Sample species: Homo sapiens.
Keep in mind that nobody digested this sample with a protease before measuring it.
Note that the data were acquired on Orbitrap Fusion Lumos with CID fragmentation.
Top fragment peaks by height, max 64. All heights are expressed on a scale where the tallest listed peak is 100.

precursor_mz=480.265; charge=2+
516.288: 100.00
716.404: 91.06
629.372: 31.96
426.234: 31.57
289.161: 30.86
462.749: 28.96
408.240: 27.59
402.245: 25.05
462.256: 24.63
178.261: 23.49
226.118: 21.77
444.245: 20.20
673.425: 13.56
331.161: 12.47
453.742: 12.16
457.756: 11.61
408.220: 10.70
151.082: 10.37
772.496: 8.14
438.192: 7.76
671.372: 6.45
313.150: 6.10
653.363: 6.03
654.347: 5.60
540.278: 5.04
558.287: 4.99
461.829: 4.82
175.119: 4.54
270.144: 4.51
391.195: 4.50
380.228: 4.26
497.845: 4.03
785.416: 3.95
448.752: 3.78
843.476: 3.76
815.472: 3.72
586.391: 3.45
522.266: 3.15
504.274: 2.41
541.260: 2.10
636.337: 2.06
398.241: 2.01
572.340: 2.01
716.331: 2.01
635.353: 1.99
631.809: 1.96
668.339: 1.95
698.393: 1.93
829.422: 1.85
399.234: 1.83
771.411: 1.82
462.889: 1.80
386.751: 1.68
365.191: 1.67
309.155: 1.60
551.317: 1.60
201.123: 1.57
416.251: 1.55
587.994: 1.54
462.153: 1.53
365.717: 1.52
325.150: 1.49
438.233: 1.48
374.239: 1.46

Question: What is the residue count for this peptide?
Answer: Number of residues: 9.

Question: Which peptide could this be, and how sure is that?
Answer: GSVSININR
Estimated confidence: near certain

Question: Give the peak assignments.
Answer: y1 = 175.119 | int(SI) = 201.123 | b3-H2O = 226.118 | y2 = 289.161 | b4-H2O = 313.150 | b4 = 331.161 | y7-H2O++ = 399.234 | y3 = 402.245 | y7++ = 408.240 | a5 = 416.251 | b5-H2O = 426.234 | b5 = 444.245 | y4 = 516.288 | b6-H2O = 540.278 | b6-NH3 = 541.260 | b6 = 558.287 | y5 = 629.372 | b7-H2O = 653.363 | b7-NH3 = 654.347 | b7 = 671.372 | y6-H2O = 698.393 | y6 = 716.404 | b8 = 785.416 | y7 = 815.472